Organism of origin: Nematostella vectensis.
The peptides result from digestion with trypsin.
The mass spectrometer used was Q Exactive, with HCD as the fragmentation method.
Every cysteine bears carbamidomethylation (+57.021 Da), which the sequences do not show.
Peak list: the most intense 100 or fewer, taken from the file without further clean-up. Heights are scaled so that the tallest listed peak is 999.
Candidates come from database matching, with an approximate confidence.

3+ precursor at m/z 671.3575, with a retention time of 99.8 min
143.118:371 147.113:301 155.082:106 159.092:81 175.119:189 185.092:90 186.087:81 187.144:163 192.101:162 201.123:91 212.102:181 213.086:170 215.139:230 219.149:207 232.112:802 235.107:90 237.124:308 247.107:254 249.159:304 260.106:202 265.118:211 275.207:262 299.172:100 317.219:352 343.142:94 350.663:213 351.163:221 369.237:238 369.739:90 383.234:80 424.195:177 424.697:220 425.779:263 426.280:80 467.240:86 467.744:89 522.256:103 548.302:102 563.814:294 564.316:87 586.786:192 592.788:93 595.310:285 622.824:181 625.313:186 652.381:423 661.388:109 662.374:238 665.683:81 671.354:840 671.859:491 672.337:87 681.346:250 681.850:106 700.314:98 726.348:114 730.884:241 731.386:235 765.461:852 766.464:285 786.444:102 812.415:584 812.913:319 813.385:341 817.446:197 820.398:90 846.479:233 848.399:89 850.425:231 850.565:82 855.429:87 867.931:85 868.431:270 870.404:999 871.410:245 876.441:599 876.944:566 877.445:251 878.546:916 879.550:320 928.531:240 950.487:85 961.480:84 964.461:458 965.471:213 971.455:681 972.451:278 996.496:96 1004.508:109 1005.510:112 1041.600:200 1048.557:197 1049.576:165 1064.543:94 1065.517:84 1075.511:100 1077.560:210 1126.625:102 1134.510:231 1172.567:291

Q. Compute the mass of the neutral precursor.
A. 2011.051 Da, calculated as (m/z − 1.00728) × 3.

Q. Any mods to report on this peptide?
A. Negative.

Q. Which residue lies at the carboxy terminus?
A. The residue is lysine (K).

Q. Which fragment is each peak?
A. 147.113 y1, 317.219 y3, 383.234 b7^2, 595.310 y5, 652.381 b6, 665.683 precursor-17^3, 671.354 precursor^3, 726.348 y6, 765.461 b7, 766.464 b7 M+1, 813.385 y7, 867.931 b16-18^2, 868.431 b16-17^2, 870.404 y8, 871.410 y8 M+1, 878.546 b8, 879.550 b8 M+1, 971.455 y9, 972.451 y9 M+1, 1041.600 b9, 1134.510 y10

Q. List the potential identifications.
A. IPLRGDLLYTGSMYDGLK
Probability correct: 99%

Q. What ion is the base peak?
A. That's y8 at m/z 870.404, in other words the last 8 residues (GSMYDGLK), charge 1+.

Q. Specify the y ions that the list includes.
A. y1, y3, y5, y6, y7, y8, y9 and y10.